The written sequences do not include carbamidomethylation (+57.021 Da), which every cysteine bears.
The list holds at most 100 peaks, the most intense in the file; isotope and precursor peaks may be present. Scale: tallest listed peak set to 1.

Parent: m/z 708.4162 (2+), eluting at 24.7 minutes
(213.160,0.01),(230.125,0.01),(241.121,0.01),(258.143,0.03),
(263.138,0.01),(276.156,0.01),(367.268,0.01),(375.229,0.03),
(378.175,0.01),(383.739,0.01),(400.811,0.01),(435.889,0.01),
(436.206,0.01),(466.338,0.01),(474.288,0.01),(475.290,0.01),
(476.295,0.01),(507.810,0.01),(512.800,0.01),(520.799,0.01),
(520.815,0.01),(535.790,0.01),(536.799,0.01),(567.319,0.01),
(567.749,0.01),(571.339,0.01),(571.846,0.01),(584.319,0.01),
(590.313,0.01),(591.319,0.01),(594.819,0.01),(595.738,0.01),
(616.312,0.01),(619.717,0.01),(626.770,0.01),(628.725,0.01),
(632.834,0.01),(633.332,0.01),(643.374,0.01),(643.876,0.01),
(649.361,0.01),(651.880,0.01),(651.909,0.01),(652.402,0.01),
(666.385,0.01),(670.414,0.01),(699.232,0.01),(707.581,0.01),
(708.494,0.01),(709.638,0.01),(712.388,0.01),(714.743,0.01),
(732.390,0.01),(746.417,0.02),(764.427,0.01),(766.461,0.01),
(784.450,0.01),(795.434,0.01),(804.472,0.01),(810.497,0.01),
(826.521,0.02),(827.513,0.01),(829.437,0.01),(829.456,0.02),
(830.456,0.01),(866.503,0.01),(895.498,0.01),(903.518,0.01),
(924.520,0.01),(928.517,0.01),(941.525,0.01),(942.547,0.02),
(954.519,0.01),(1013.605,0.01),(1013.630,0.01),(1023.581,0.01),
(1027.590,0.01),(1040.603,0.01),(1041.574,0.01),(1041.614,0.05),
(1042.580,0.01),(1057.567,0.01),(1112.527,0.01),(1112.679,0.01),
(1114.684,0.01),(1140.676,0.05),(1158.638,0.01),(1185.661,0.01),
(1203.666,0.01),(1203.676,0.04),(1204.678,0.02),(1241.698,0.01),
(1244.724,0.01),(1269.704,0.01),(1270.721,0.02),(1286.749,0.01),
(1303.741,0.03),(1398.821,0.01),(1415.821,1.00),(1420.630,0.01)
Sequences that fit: {"IVYVDRPVVVEK": 0.99}
Modified residues: none
Monoisotopic mass: 1414.8184 Da
Precursor mass error: -0.4 ppm
Intensity explained: 82%
Bonds covered: 10 of 11
Peak assignments:
276.156 → y2
375.229 → y3
474.288 → y4
670.414 → y6
826.521 → y7
941.525 → y8
1040.603 → y9
520.815 → y9(2+)
1203.676 → y10
651.880 → y11(2+)
213.160 → b2
475.290 → b4
590.313 → b5
746.417 → b6
942.547 → b8
1041.614 → b9
1140.676 → b10
1269.704 → b11
258.143 → y2-H2O
652.402 → y6-H2O
1185.661 → y10-H2O
643.374 → y11-NH3(2+)
924.520 → b8-H2O
1023.581 → b9-H2O
512.800 → b9-NH3(2+)
1112.679 → a10
1415.821 → p
643.876 → y11-NH3(2+) iso1
1204.678 → y10 iso1

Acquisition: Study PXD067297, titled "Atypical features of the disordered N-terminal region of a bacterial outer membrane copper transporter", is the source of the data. The biological material was derived from Caulobacter vibrioides NA1000. The peptides result from digestion with trypsin. Measurements were performed with timsTOF Pro as the instrument.